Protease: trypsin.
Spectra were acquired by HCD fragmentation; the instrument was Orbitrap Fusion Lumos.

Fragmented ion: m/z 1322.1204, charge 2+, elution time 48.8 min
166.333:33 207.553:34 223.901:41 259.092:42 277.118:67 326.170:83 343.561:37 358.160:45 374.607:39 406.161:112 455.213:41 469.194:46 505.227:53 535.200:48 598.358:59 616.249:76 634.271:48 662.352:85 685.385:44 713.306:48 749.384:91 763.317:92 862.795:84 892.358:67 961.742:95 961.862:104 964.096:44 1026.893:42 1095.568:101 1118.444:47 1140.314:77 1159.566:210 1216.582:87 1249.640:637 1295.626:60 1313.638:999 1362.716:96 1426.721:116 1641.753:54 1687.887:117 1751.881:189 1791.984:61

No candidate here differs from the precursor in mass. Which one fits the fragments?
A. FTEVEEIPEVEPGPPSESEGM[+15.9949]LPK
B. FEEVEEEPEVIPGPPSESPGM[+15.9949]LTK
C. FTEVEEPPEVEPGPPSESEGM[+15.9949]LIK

The answer is B. The matched b and y ions number 0 for A, 14 for B and 0 for C.

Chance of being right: 99%
Annotated peaks:
mz,ion
259.092,internal-EE
277.118,b2
326.170,internal-PEV
358.160,internal-EEV
406.161,b3
455.213,internal-EPEV
505.227,b4
598.358,y6-64
634.271,b5
662.352,y6
685.385,y7-64
749.384,y7
763.317,b6
892.358,b7
1095.568,y11-64
1118.444,b9
1159.566,y11
1216.582,y12
1249.640,y13-64
1295.626,y13-18
1313.638,y13
1362.716,y14-64
1426.721,y14
1687.887,y17-64
1751.881,y17